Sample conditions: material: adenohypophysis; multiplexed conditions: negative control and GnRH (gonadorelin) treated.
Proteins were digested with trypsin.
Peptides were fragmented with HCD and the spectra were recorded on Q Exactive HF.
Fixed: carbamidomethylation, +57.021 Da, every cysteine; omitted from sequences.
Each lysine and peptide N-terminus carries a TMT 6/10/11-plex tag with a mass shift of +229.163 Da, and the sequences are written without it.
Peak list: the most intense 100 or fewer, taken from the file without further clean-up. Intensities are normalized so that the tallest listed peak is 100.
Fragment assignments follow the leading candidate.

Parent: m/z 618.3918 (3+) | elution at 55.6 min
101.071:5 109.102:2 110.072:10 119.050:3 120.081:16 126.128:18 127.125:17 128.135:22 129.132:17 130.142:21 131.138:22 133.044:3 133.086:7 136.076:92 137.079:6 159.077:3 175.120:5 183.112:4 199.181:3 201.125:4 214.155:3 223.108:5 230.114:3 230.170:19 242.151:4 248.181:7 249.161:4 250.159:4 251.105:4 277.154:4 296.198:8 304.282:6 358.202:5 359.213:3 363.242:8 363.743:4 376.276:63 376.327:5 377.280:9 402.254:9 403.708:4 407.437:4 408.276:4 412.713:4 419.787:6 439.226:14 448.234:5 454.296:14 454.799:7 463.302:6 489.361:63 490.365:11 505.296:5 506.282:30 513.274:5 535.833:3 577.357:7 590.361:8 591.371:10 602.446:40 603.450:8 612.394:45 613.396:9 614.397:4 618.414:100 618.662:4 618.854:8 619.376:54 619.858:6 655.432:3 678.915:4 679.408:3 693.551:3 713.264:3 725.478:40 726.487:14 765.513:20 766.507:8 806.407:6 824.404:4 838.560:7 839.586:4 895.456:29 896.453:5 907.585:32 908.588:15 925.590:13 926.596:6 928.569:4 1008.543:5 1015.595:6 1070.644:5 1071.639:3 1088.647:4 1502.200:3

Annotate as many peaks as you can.
376.276: y1; 489.361: y2; 602.446: y3; 765.513: y4; 928.569: y5; 1015.595: y6; 402.254: b2; 612.394: b4; 725.478: b5; 838.560: b6; 925.590: b7; 1088.647: b8; 907.585: b7-H2O; 1070.644: b8-H2O; 183.112: int(LS-H2O); 201.125: int(LS); 223.108: int(SY-CO); 249.161: int(YL-CO); 251.105: int(SY); 277.154: int(YL); 136.076: immonium Y; 230.170: intact tag; 126.128: reporter ion; 127.125: reporter ion; 128.135: reporter ion; 129.132: reporter ion; 130.142: reporter ion; 131.138: reporter ion; 137.079: immonium Y isotope; 377.280: y1 isotope; 490.365: y2 isotope; 603.450: y3 isotope; 613.396: b4 isotope; 614.397: b4 2nd isotope; 726.487: b5 isotope; 908.588: b7-H2O isotope; 926.596: b7 isotope; 1071.639: b8-H2O isotope

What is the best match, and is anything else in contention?
TAPLLLSYYLIK
Confidence in the match: high, 99%
Runners-up: none

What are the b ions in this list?
b2, b4, b5, b6, b7 and b8.